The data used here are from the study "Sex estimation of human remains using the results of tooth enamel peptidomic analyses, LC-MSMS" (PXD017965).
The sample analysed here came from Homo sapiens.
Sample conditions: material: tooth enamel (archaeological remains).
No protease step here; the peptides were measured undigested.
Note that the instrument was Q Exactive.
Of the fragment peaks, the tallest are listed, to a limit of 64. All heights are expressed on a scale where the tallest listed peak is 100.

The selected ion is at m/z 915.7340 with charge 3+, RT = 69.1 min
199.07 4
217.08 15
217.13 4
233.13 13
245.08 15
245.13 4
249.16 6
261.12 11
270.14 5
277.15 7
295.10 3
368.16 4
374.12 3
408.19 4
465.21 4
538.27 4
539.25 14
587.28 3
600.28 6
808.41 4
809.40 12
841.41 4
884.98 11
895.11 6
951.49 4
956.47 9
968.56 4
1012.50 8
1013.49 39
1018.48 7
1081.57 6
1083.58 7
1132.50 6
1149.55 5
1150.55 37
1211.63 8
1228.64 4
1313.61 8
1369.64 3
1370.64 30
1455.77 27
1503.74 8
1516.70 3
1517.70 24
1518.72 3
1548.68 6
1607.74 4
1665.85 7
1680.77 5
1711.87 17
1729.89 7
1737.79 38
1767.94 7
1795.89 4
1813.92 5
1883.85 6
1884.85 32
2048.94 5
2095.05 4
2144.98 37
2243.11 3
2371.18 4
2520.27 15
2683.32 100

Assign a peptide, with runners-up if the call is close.
NEEGGNPYFGYFGYHGFGGRPPYY [99%]

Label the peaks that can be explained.
- internal-YFG, 368.16
- internal-PYFG, 465.21
- y4, 539.25
- y7, 809.40
- y8, 956.47
- y9, 1013.49
- y10, 1150.55
- y11, 1313.61
- y12, 1370.64
- y13, 1517.70
- y14, 1680.77
- y15, 1737.79
- y16, 1884.85
- y18, 2144.98